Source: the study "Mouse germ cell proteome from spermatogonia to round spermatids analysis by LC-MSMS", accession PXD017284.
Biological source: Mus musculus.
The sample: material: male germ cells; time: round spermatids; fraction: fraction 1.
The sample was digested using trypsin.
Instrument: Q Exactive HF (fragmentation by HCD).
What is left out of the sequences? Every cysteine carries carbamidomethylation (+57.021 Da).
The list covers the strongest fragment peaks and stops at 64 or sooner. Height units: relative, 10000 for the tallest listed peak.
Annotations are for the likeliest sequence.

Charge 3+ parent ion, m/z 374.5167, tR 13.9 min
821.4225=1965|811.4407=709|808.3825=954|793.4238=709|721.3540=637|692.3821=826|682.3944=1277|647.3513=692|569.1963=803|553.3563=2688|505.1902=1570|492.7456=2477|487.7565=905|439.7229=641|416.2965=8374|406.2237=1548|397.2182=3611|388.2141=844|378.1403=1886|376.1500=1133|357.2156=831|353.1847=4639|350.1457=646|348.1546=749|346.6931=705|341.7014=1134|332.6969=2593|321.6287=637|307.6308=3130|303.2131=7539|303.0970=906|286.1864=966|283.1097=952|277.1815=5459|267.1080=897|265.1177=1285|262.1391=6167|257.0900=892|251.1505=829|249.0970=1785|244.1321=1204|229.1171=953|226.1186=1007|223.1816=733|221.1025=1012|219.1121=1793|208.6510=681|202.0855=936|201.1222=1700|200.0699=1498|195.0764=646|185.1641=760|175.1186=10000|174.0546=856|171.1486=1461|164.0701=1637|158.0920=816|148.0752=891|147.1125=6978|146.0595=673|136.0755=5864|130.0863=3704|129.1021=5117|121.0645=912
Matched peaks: 136.0755 [immonium Y] | 158.0920 [y1-NH3] | 175.1186 [y1] | 208.6510 [y3++] | 249.0970 [internal-EH-H2O] | 251.1505 [internal-HL] | 267.1080 [internal-EH] | 277.1815 [y4++] | 283.1097 [a2] | 286.1864 [y2-NH3] | 303.2131 [y2] | 332.6969 [y5-H2O++] | 341.7014 [y5++] | 353.1847 [p-CH4SO+++] | 376.1500 [b3-CH4SO] | 397.2182 [y6-H2O++] | 406.2237 [y6++] | 416.2965 [y3] | 487.7565 [y7++] | 505.1902 [b4-CH4SO] | 553.3563 [y4] | 682.3944 [y5] | 793.4238 [y6-H2O] | 811.4407 [y6]
Match: M(ox)YEEHLKR
Match probability: 0.99
Chemical formula: C48H76N14O15S
Error: -4.7 ppm
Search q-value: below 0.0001